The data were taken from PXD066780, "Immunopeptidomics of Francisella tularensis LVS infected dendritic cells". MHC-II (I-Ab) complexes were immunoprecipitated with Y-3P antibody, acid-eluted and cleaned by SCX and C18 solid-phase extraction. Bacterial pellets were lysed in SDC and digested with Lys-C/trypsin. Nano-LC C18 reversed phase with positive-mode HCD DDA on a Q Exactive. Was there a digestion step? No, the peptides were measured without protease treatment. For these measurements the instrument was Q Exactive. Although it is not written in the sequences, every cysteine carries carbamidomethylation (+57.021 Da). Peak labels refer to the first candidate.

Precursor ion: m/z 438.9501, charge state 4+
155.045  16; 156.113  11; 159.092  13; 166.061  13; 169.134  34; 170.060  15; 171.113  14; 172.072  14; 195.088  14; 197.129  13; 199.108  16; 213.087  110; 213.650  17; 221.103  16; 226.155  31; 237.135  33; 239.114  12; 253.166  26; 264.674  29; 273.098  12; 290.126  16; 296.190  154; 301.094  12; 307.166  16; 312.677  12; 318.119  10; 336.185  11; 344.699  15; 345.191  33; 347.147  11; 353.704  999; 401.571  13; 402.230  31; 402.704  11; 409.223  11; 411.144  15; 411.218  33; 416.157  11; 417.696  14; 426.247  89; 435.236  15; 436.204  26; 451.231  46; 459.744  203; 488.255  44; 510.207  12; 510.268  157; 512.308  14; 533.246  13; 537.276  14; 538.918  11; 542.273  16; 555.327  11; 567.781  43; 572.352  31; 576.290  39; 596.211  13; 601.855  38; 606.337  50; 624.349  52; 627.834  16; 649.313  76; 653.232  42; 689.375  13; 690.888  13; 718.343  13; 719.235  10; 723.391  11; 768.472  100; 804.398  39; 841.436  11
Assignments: 155.045 [b2-NH3]; 171.113 [TP-CO internal]; 172.072 [b2]; 199.108 [TP internal]; 213.087 [PD internal]; 301.094 [b3-H2O]; 344.699 [y5-H2O^2]; 345.191 [y5-NH3^2]; 353.704 [y5^2]; 402.704 [y6-NH3^2]; 411.218 [y6^2]; 416.157 [HYD internal]; 451.231 [y7-NH3^2]; 459.744 [y7^2]; 510.268 [y8^2]; 567.781 [y9^2]; 576.290 [y4-NH3]; 649.313 [y10^2]; 689.375 [y5-NH3]; 804.398 [y6-NH3]
Rank 1: GNM[Oxidation]HYDTPDIRRFD, confident, 99%
Chemical formula: C74H109N23O25S; Monoisotopic mass: 1751.7686 Da; Precursor mass error: +1.6 ppm; Matched intensity: 60%; Bond coverage: 7 of 13; Protein's organism: Mus musculus